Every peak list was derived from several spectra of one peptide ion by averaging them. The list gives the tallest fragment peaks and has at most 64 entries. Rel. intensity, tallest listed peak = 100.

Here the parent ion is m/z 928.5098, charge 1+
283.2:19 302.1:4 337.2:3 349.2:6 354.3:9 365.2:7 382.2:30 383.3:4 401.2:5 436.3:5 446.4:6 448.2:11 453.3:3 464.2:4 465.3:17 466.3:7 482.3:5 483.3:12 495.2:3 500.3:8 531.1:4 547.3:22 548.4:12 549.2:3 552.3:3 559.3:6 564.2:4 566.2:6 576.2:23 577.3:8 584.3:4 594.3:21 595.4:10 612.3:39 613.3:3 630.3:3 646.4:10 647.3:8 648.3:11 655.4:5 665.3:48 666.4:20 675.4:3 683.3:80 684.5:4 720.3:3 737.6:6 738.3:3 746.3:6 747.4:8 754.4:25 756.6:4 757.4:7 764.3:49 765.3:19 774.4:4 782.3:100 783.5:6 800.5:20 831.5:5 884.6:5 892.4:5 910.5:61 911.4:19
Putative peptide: PGQVTEAVK (0.99)
PTMs: none
Calculated monoisotopic mass: 927.5025 Da
Share of listed intensity explained: 68%
From protein: Aldo-keto reductase family 1 member B1 (Akr1b1, P07943)
Protein's organism: Rattus norvegicus
Stretches of unproven order: P1-Q3
Fragment matches: b3 (283.2), a4 (354.3), b4 (382.2), b4 isotope (383.3), b5-H2O (465.3), b5-H2O isotope (466.3), b5 (483.3), y5 (547.3), b6-H2O (594.3), b6-H2O isotope (595.4), b6 (612.3), b6 isotope (613.3), y6 (646.4), b7-H2O (665.3), b7-H2O isotope (666.4), b7 (683.3), a8 (754.4), b8-H2O (764.3), b8-H2O isotope (765.3), b8 (782.3), precursor-H2O (910.5)

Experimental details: The sample under study is from Rattus norvegicus. The fragments were produced by CID. Fragment masses are of low resolution, good to about 0.5 m/z.